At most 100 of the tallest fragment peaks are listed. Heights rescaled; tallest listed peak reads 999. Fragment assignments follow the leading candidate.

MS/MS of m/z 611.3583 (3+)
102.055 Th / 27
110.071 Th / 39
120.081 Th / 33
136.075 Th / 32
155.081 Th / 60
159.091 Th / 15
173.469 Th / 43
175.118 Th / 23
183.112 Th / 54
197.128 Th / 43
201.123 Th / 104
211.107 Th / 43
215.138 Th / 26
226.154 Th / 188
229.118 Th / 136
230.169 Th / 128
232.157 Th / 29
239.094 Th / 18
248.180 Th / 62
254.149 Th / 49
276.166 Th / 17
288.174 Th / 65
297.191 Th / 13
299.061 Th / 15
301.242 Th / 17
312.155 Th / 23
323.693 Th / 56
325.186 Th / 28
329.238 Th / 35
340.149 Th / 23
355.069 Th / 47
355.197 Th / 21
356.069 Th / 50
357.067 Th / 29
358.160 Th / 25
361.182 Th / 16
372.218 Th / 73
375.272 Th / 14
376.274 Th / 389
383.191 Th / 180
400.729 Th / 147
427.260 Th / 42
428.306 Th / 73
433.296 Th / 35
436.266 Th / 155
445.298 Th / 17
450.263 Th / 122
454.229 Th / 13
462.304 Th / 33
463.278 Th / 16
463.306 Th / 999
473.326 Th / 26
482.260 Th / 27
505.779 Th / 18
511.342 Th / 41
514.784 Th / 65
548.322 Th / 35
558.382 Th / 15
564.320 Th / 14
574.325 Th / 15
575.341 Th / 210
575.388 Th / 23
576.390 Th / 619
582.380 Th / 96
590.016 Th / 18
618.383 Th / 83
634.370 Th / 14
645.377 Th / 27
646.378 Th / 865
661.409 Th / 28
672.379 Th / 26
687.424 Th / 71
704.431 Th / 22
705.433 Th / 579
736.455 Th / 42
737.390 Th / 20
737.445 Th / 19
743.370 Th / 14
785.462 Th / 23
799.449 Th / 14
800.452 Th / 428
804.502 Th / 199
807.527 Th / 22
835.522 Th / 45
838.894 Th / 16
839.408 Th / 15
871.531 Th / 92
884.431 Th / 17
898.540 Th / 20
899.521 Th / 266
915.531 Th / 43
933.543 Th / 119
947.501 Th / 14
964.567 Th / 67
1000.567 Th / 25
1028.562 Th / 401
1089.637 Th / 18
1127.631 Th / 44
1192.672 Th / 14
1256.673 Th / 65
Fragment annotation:
| m/z | ion |
|---|---|
| 376.274 | y1+ +K[TMT6plex] |
| 463.306 | y2+ +S |
| 232.157 | y2++ |
| 576.390 | y3+ +I |
| 705.433 | y4+ +E |
| 804.502 | y5+ +V |
| 933.543 | y6+ +E |
| 1089.637 | y8+ +GV |
| 329.238 | b1+ +[TMT6plex]-V |
| 428.306 | b2+ +V |
| 575.341 | b3+ +M[Oxidation] |
| 646.378 | b4+ +A |
| 800.452 | b6+ +PG |
| 899.521 | b7+ +V |
| 1028.562 | b8+ +E |
| 1127.631 | b9+ +V |
| 1256.673 | b10+ +E |
| 445.298 | y2-H2O+ |
| 558.382 | y3-H2O+ |
| 687.424 | y4-H2O+ |
| 915.531 | y6-H2O+ |
| 511.342 | b3-CH4SO+ |
| 582.380 | b4-CH4SO+ |
| 736.455 | b6-CH4SO+ |
| 835.522 | b7-CH4SO+ |
| 964.567 | b8-CH4SO+ |
| 1192.672 | b10-CH4SO+ |
| 301.242 | a1+ |
| 618.383 | a4+ |
| 871.531 | a7+ |
| 1000.567 | a8+ |
| 155.081 | internal-PG |
| 183.112 | internal-IS-H2O |
| 201.123 | internal-IS |
| 211.107 | internal-VE-H2O |
| 229.118 | internal-VE |
| 254.149 | internal-PGV |
| 325.186 | internal-APGV |
| 340.149 | internal-EVE-H2O |
| 358.160 | internal-EVE |
| 383.191 | internal-PGVE |
| 482.260 | internal-PGVEV |
| 102.055 | immonium E |
| 230.169 | cleaved tag |
Assignment: [TMT6plex]-VVM[Oxidation]APGVEVEISK[TMT6plex], very high
Formula: C76[13C]8H144N16[15N]2O24S | Theoretical neutral mass: 1831.0531 Da | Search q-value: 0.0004 | Protein's organism: Chaetomium thermophilum | Stretches of unproven order: none

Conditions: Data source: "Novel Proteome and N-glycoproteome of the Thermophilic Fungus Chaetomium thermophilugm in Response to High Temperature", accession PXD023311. The sample material stems from Thermochaetoides thermophila. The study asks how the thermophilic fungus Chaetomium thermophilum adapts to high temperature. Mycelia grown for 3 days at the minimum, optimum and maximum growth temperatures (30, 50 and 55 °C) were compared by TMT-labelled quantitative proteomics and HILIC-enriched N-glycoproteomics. Sample conditions: strain: CGMCC 3.17990; material: mycelium; medium: CCM medium; time: 3 days growth; temperature: 30, 50 and 55 °C mixed in one TMT set; fraction: 2. The digestion used trypsin. The spectra come from Q Exactive Plus, and fragmentation was by HCD.